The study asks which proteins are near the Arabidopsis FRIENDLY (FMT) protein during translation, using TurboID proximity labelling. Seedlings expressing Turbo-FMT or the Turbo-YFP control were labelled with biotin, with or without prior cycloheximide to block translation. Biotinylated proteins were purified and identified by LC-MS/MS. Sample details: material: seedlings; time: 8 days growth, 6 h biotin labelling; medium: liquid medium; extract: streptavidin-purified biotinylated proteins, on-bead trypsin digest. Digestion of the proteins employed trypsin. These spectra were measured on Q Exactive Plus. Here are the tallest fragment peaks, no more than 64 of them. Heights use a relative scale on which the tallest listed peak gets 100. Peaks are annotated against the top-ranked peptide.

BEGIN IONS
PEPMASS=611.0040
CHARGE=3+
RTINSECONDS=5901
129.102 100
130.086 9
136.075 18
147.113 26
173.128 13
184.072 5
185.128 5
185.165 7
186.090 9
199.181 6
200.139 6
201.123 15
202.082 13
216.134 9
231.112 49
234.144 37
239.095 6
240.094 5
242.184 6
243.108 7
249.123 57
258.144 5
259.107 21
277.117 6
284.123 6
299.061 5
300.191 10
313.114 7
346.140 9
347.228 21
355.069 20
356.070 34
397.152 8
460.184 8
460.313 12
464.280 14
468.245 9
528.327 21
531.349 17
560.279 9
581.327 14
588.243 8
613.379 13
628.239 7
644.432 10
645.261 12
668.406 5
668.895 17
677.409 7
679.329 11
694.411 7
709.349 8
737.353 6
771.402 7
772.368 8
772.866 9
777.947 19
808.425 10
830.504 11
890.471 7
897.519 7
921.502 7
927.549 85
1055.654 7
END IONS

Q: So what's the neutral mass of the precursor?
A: That works out to 1829.990 Da: (m/z − 1.00728) × 3.

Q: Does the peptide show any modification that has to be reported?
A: No, none to report.

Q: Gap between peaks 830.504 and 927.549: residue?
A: Spacing 97.045 -> proline (P), residue mass 97.053.

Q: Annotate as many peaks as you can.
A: y1-18 129.102; y1-17 130.086; y1 147.113; internal-IS-28 173.128; internal-SN-18 184.072; internal-LA 185.128; internal-IS 201.123; internal-SN 202.082; y2-18 216.134; y2 234.144; internal-LK 242.184; internal-NQ 243.108; a2 249.123; b2-18 259.107; b2 277.117; internal-PGE 284.123; b3-18 346.140; y3 347.228; b4-18 460.184; y4 460.313; y9^2 464.280; internal-PGELA 468.245; y10^2 528.327; y5 531.349; internal-PGELAI 581.327; b5-18 588.243; y12^2 613.379; y6 644.432; b6-18 645.261; y13-18^2 668.406; y13-17^2 668.895; y13^2 677.409; y15^2 777.947; y8 830.504; y9 927.549; y10 1055.654

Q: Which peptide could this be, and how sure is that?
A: EFSNQGLKPGELAIISK
Estimated probability: 0.99

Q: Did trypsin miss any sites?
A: Missed sites: 0.

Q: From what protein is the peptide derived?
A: Monodehydroascorbate reductase 3 (MDAR3, Q9SR59), residues 24 to 40 (shared; other genes: 1).

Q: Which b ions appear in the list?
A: b2.

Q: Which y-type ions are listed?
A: y1, y2, y3, y4, y5, y6, y8, y9, y10, y12, y13 and y15.